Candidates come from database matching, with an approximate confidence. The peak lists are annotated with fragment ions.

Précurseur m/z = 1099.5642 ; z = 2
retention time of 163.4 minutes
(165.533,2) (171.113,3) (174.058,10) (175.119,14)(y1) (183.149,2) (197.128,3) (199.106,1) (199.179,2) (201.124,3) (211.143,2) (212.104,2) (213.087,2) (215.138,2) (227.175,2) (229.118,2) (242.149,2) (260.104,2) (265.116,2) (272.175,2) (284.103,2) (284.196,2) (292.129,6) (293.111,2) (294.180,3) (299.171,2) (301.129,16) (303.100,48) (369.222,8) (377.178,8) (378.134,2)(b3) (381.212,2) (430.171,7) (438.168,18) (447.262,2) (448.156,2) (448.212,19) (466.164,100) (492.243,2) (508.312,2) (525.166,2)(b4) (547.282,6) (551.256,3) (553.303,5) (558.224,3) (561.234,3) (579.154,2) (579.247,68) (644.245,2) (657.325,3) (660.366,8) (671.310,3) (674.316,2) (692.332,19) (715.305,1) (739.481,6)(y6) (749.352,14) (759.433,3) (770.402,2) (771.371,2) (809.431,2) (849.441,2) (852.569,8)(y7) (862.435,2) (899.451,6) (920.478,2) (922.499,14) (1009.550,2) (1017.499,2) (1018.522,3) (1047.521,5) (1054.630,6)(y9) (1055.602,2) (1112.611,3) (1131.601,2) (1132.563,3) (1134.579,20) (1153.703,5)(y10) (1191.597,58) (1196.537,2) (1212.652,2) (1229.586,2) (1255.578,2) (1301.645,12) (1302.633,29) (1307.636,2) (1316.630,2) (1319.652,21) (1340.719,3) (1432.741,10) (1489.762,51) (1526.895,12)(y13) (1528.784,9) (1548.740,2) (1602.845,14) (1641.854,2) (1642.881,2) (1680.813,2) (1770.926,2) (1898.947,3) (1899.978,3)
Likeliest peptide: FDDM(+15.99)FPYLVSDIPIQLLR
Confidence: probable
Modifications: oxidation on M4; Molecular formula: C103H156N22O29S; Bonds covered: 8 of 17; Protein: Cytochrome P450 7B1 (Cyp7b1, Q60991); Neutral mass: 2197.114 Da; Stretches of unproven order: F1-D3, P6-L8, S10-D11, P13-L17

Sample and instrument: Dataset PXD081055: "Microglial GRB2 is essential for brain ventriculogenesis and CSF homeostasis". The sample was obtained from Mus musculus. Experimental condition: material: whole brain; genotype: microglia-specific Grb2 knockout (Cx3cr1-Cre Grb2 fl/fl); health: hydrocephalus. Digest: trypsin. The mass spectrometer used was Q Exactive Plus, with HCD as the fragmentation method.